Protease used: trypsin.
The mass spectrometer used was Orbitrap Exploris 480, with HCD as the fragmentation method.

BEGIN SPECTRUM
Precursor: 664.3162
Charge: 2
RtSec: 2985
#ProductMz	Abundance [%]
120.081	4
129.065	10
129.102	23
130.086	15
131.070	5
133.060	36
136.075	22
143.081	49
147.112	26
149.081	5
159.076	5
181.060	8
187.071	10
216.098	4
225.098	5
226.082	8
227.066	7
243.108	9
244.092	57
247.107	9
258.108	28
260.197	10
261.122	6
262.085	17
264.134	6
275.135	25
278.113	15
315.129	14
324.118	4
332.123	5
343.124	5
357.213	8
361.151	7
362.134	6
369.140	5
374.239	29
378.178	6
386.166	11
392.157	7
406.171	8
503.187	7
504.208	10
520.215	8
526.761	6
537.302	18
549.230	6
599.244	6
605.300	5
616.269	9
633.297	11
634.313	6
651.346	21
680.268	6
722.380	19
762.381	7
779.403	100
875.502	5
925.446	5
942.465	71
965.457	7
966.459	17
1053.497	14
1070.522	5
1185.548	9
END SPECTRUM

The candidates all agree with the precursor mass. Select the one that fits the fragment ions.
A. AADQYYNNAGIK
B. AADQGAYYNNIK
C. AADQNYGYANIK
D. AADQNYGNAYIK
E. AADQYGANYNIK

Answer: E (AADQYGANYNIK). Matched ions (b and y): 10 for A, 10 for B, 9 for C, 8 for D and 14 for E.

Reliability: high, 99%
Matched peaks: internal GA at 129.065, y(1)-H2O at 129.102, y(1)-NH3 at 130.086, Y immonium at 136.075, b(2) at 143.081, y(1) at 147.112, internal AD-CO at 159.076, internal AD at 187.071, internal DQ-CO at 216.098, internal GAN at 243.108, internal DQ at 244.092, b(3) at 258.108, y(2) at 260.197, internal NY at 278.113, internal ADQ at 315.129, y(3)-NH3 at 357.213, b(4)-NH3 at 369.140, y(3) at 374.239, b(4) at 386.166, internal NYN at 392.157, internal YGAN at 406.171, y(4) at 537.302, b(5) at 549.230, y(5)-NH3 at 634.313, y(5) at 651.346, y(6) at 722.380, y(7)-NH3 at 762.381, y(7) at 779.403, y(8)-NH3 at 925.446, y(8) at 942.465, y(9)-NH3 at 1053.497, y(9) at 1070.522, y(10) at 1185.548